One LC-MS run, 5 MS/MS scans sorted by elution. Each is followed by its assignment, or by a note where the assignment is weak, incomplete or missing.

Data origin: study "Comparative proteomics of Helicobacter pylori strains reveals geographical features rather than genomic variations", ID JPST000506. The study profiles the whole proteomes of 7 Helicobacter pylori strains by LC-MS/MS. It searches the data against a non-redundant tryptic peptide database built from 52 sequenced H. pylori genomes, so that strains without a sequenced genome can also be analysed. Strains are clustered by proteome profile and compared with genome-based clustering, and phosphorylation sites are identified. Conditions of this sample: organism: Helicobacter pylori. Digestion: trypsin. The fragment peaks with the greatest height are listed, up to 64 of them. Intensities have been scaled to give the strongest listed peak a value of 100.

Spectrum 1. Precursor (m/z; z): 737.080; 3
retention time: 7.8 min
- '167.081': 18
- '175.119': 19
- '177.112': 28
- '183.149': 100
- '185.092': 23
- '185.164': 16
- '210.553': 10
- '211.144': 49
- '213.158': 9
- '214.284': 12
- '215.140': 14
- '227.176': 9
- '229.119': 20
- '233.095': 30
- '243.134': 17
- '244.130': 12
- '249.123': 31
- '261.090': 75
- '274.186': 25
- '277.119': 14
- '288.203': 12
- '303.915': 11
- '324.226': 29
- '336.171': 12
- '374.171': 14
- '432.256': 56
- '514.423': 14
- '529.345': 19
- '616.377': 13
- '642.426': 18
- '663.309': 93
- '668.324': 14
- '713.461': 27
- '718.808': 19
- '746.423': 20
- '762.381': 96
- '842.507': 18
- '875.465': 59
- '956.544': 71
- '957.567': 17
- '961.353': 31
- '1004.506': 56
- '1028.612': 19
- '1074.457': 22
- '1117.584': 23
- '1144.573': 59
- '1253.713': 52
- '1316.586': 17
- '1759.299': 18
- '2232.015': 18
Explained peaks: y1 at 175.119 | a2 at 249.123 | b2 at 277.119 | y2 at 288.203 | b3 at 374.171 | y4 at 529.345 | y5 at 642.426 | y6 at 713.461 | y7 at 842.507
Proposed peptide: FQ[+0.9840]PILLNEPSINEALQILR (highly likely)
Molecular formula: C101H165N25O30

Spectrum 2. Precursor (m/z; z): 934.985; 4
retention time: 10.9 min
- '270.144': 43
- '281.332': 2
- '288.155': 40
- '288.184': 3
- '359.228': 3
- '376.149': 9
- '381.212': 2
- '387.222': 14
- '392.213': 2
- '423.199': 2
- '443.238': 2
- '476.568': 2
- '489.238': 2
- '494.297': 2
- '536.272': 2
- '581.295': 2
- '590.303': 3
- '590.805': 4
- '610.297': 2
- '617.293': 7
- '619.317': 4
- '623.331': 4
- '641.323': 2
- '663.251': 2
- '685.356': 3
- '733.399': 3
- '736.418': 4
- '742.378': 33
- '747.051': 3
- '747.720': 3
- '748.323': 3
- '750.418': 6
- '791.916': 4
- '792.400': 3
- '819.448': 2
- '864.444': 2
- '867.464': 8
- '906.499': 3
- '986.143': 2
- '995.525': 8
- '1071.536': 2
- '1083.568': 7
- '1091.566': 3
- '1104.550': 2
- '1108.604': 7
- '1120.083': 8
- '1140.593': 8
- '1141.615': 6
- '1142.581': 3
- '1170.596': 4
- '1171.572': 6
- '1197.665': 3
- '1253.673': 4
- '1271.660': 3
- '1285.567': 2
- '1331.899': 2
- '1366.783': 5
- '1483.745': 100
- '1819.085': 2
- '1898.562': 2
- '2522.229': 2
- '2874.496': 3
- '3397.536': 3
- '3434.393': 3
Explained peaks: ATP internal at 270.144 | y3-NH3 at 288.155 | y4 at 392.213 | b4 at 423.199 | b5 at 536.272 | b11-H2O(2+) at 581.295 | b11(2+) at 590.303 | b11(2+)+i at 590.805 | b6-H2O at 619.317 | PYC[+57.0215]QN internal at 663.251 | y6 at 685.356 | y20(3+) at 747.051 | b7 at 750.418 | y9-NH3 at 995.525 | y19(2+) at 1071.536 | y10 at 1083.568 | y20(2+) at 1120.083 | y11 at 1140.593 | y11+i at 1141.615 | y21(2+) at 1170.596 | y12 at 1253.673 | y13 at 1366.783
Proposed peptide: DHGLLTIVDNTFATPYC[+57.0215]QNPLLLGADIVVH[+57.0215]SGTK (about even)

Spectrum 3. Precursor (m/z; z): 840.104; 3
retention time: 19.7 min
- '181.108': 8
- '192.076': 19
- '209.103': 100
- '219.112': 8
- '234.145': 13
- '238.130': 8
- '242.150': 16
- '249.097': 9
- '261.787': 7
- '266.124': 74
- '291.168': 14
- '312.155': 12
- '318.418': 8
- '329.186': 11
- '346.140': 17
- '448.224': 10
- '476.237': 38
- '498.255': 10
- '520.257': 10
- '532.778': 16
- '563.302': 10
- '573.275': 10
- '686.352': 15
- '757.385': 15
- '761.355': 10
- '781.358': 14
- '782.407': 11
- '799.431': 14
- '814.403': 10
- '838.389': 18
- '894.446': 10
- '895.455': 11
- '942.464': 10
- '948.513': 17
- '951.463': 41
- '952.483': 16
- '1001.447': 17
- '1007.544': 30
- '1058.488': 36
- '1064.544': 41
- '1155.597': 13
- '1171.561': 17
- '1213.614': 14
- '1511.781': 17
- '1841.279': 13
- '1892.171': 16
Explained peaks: a2 at 181.108 | b2 at 209.103 | y2 at 234.145 | PDV internal at 312.155 | b5 at 520.257 | y5 at 563.302 | PDVFN internal at 573.275 | PDVFNL internal at 686.352 | y6 at 757.385 | b7 at 781.358 | y7 at 814.403 | b8 at 894.446 | b9 at 1007.544 | y9 at 1058.488 | y20(2+) at 1155.597 | y10 at 1171.561 | y13 at 1511.781
Proposed peptide: AHPDVFNLLLQVLDEGH[+57.0215]LTDSK (less likely) / AHPD[+57.0215]VFNLLLQVLDEGHLTDSK (less likely)
Too few site-determining ions to place the modification firmly.

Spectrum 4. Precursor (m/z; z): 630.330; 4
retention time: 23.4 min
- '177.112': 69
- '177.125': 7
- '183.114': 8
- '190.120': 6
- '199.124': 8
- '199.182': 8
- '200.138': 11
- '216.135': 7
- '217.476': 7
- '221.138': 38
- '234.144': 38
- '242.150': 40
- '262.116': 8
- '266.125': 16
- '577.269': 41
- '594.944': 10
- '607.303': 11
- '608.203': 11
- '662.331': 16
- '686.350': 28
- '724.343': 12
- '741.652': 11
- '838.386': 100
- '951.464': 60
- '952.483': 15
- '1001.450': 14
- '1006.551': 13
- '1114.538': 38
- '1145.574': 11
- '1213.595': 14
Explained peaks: y2-H2O at 216.135 | y2 at 234.144 | LQ internal at 242.150 | FN internal at 262.116 | b2 at 266.125 | b5 at 577.269 | y11(2+) at 607.303 | y12-H2O(2+) at 662.331 | PDVFNL internal at 686.350 | b6 at 724.343 | b7 at 838.386 | b8 at 951.464 | b8+i at 952.483 | y9 at 1001.450 | y10 at 1114.538 | y11 at 1213.595
Proposed peptide: [+57.0215]-AHPDVFNLLLQVLDEGHLTDSK (less likely) / AH[+57.0215]PDVFNLLLQVLDEGHLTDSK (less likely)
Too few site-determining ions to place the modification firmly.

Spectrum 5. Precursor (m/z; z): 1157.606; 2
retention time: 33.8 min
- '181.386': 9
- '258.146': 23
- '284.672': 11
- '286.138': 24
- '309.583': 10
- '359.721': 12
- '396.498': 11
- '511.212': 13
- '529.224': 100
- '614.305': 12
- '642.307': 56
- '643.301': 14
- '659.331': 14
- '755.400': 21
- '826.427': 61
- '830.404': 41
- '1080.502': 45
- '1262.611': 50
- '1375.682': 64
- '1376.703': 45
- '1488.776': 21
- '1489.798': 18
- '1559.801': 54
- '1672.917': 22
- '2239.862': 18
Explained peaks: a2 at 258.146 | b2 at 286.138 | b4-H2O at 511.212 | b4 at 529.224 | a5 at 614.305 | b5 at 642.307 | b5+i at 643.301 | b6 at 755.400 | b7 at 826.427 | y11 at 1262.611 | y12 at 1375.682 | y12+i at 1376.703 | y13 at 1488.776 | y13+i at 1489.798 | y14 at 1559.801 | y15 at 1672.917
Proposed peptide: [+57.0215]-DLQDIIAILGLDELSEEDKK (less likely) / D[+57.0215]LQDIIAILGLDELSEEDKK (less likely)
Too few site-determining ions to place the modification firmly.